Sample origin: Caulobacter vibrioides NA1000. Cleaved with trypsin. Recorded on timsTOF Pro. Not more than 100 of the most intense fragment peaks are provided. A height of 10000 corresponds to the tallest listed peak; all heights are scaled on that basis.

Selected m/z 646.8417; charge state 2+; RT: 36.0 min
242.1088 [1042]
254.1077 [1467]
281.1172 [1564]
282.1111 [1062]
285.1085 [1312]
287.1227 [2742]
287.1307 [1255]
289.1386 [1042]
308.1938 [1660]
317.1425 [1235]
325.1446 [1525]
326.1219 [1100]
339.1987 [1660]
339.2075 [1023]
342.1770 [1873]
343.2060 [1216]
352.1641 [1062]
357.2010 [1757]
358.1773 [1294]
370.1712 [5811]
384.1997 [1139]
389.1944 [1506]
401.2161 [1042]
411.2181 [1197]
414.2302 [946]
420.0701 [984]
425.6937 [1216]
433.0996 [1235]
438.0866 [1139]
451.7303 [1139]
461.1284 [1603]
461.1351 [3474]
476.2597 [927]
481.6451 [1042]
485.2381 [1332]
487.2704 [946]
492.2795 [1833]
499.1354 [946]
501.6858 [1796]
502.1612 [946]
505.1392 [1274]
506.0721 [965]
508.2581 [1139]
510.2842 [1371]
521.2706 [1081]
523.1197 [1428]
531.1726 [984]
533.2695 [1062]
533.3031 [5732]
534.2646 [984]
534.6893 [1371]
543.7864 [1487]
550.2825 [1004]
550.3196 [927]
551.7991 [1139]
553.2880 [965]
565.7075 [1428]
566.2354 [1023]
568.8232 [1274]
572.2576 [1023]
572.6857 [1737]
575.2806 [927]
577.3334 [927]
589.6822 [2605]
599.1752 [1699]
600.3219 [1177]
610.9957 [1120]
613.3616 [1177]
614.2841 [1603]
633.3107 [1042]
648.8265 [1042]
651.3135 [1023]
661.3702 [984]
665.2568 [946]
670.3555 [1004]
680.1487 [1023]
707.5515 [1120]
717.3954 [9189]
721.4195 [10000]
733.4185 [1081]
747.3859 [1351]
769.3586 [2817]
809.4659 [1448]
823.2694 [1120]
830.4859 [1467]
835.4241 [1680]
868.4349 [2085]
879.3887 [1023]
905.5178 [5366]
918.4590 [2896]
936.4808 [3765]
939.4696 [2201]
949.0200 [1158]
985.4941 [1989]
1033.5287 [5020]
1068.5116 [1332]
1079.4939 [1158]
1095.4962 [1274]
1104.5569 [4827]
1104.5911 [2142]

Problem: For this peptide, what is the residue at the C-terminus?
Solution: Glycine, symbol G.

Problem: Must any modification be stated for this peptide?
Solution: No modification to report.

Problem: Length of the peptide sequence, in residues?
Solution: The peptide has 15 residues.

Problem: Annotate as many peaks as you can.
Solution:
414.23: y5
721.42: y8
905.52: y10
287.13: b4
485.24: b6
572.26: b7
936.48: b11
1033.53: b12
1104.56: b13
339.20: y4-H2O
370.17: b5-H2O
651.31: b8-H2O
918.46: b11-H2O
308.19: internal PPI
317.14: internal GSAT
492.28: internal PSPPI
533.30: internal PPIGPA

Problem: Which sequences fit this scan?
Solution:
1) AGSATPSPPIGPALG (prob. 0.99)

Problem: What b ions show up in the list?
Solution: b4, b6, b7, b11, b12 and b13.